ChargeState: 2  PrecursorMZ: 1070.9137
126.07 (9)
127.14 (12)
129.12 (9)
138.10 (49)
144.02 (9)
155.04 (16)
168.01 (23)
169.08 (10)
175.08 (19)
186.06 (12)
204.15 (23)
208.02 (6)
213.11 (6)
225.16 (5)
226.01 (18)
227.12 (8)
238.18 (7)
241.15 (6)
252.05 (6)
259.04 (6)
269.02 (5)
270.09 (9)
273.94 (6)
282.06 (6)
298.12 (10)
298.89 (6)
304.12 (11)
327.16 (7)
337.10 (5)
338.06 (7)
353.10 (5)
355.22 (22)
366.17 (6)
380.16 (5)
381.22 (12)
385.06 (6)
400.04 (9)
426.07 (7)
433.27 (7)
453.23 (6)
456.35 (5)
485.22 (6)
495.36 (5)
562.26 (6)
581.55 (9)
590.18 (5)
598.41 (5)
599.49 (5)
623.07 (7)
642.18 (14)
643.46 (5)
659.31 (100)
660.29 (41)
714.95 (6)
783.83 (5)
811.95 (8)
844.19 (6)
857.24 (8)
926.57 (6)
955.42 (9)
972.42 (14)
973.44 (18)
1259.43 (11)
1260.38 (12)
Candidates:
* GPAETAAADSEADT(+79.97)DPEEER, 0.90
* GPAETAAADS(+79.97)EADTDPEEER, 0.05
Chemical formula: C81H126N23O43P | Calculated monoisotopic mass: 2139.8117 Da | Cleavages seen: 9 of 19 | Protein's organism: Mus musculus
Peak assignments under the best match:
127.14 a(2)
155.04 b(2)
175.08 y(1)
208.02 b(3)-H2O
226.01 b(3)
304.12 y(2)
327.16 a(4)
337.10 b(4)-H2O
338.06 b(4)-NH3
355.22 b(4)
433.27 y(3)
562.26 y(4)
642.18 y(5)-NH3
659.31 y(5)
660.29 y(5) iso1
857.24 y(7)-H3PO4
955.42 y(7)
972.42 y(8)-H3PO4 or a(11)
1259.43 y(11)-H3PO4

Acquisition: Taxonomy: Mus musculus. The mass spectrometer used for acquisition was Orbitrap Fusion Lumos. MS2 resolution: low (0.5 m/z tolerance).